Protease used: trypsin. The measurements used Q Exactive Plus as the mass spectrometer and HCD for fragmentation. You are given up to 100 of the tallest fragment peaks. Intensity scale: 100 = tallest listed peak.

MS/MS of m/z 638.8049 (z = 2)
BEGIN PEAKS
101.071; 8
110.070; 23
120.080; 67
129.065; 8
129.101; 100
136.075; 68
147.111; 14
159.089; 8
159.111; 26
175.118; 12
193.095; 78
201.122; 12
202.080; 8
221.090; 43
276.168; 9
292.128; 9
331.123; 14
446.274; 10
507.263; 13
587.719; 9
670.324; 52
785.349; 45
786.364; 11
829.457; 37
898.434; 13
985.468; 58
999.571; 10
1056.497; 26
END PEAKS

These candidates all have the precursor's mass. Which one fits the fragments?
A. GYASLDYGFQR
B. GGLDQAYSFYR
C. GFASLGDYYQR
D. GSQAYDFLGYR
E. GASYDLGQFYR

Select A (GYASLDYGFQR). b and y ions that find a matching peak: 9 for A, 1 for B, 1 for C, 1 for D and 4 for E.

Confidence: 99%
Fragment assignments:
101.071	Q immonium
120.080	F immonium
136.075	Y immonium
175.118	y1+
193.095	a2+
201.122	int(SL)
221.090	b2+
292.128	b3+
507.263	y4+
670.324	y5+
785.349	y6+
898.434	y7+
985.468	y8+
1056.497	y9+